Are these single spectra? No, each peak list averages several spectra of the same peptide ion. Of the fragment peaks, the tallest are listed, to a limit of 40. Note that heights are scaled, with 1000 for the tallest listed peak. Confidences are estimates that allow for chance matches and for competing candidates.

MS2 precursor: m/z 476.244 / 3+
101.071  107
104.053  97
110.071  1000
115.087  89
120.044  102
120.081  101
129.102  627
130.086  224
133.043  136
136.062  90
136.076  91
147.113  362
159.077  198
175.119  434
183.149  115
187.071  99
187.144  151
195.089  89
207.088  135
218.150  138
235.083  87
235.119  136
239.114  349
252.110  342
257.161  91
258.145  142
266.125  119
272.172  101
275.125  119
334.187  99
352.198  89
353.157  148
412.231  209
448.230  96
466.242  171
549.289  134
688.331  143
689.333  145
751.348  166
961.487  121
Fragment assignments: imm Q 101.071; imm H 110.071; y1-H2O 129.102; y1-NH3 130.086; y1 147.113; a2 187.144; internal TH 239.114; internal HN 252.110; y2-H2O 257.161; y2-NH3 258.145; internal HQ 266.125; internal HH 275.125; b3-H2O 334.187; b3 352.198; internal THN 353.157; y3 412.231; b4-H2O 448.230; b4 466.242; y4 549.289; y6 751.348; y8 961.487
ID: ITHNPLSDHHQK (confidence 99%)
Modifications: none | Molecular formula: C61H95N21O19 | Calculated monoisotopic mass: 1425.7113 Da | Cleavages seen: 6 of 11

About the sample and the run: Derived from Escherichia coli. Fragmentation was done with HCD.